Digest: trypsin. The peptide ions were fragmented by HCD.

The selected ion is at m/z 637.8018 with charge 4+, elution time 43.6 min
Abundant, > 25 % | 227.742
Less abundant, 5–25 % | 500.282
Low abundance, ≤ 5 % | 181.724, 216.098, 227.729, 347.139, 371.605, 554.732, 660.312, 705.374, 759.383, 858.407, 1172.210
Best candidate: SQMIYEIIDNSQGFYVC[+57.0215]PVER
Match confidence: probable, 90%
Modifications: carbamidomethylation on C17; Monoisotopic mass: 2547.1774 Da; Share of listed intensity explained: 13%; Bond coverage: 5 of 20; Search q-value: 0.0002; Observed mass: 2547.178 Da; Residues whose order the peaks leave open: S1-Q2, I4-Y15, P18-R21
Ion assignments:
- y4, 500.282
- y5, 660.312
- y6, 759.383
- b2, 216.098
- b3, 347.139